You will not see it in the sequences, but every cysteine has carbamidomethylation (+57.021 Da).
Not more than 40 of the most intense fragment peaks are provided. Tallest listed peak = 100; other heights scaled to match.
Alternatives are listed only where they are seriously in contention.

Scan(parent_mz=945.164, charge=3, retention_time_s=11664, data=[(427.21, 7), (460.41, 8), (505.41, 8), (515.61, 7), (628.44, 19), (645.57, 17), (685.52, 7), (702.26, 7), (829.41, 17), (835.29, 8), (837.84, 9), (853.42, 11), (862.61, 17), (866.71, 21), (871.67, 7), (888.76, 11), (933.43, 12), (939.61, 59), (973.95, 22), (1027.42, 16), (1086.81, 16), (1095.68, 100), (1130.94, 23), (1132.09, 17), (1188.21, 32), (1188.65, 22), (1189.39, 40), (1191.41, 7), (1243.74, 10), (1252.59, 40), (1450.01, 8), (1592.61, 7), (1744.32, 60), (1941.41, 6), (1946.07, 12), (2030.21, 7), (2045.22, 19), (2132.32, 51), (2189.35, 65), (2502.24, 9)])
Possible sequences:
1. FALQNAGSVASLMLTTEAMIADKPEPK (90%)
Modifications: none
Elemental formula: C124H205N31O40S2
Intensity explained: 42%
Cleavages seen: 7 of 26
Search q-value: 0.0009
From protein: Chaperonin GroEL (groL, A0A975BD65)
Organism: Desulfonema limicola
Order not fixed by the main ion series: F1-Q4, A10-L12, M13-K27
What each peak is: b4 at 460.41, b6-NH3 at 628.44, b6 at 645.57, b7-NH3 at 685.52, y15²⁺ at 837.84, y25-H2O³⁺ at 866.71, b9-NH3 at 871.67, b9 at 888.76, p-H2O³⁺ at 939.61, y18²⁺ at 973.95, y22²⁺ at 1130.94, y18 at 1946.07, y19 at 2045.22, y20 at 2132.32, y21 at 2189.35

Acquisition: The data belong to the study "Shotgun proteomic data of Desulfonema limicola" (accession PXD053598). Sampled organism(s): Desulfonema limicola str. Jadebusen. Experimental condition: strain: Jadebusen; material: cells; extract: whole-cell urea/thiourea lysate, tryptic in-solution digest (shotgun). Peptides were generated by digestion with trypsin. Which instrument? Bruker Daltonics amaZon series. Expect fragment mass errors of up to 0.5 m/z.